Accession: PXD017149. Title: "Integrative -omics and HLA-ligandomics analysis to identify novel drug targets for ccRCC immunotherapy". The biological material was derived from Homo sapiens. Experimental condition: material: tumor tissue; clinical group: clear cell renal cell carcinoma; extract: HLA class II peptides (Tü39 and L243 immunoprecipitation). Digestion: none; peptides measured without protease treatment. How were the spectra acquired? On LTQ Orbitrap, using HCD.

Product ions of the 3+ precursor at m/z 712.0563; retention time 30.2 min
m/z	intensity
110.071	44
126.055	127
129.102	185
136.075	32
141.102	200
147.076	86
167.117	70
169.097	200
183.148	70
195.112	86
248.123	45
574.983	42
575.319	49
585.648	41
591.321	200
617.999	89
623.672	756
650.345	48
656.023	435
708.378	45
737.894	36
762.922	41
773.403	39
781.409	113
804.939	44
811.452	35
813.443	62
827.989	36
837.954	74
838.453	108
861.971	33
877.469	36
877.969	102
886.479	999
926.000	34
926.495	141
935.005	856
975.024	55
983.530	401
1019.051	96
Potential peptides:
1) PAPPPISGGGYRARPAKAAATQ, fairly confident
PTMs: none
Calculated monoisotopic mass: 2133.1443 Da
Precursor mass error: +1.3 ppm
Cleavages seen: 9 of 21
Source protein: Fibrinogen beta chain (FGB, P02675)
Location: 61-82
Neutral mass: 2133.147 Da
Annotated peaks: {"147.076": "y1 +Q", "248.123": "y2 +T", "781.409": "y16(2+)", "837.954": "y17(2+) +I", "886.479": "y18(2+) +P", "935.005": "y19(2+) +P", "623.672": "y19(3+)", "983.530": "y20(2+) +P", "656.023": "y20(3+)", "1019.051": "y21(2+) +A", "169.097": "b2 +PA", "737.894": "b15(2+)", "877.469": "y18-H2O(2+)", "877.969": "y18-NH3(2+)", "926.000": "y19-H2O(2+)", "926.495": "y19-NH3(2+)", "975.024": "y20-NH3(2+)", "141.102": "a2", "167.117": "int. PP-CO", "195.112": "int. PP", "136.075": "immonium Y", "838.453": "y17(2+) 13C"}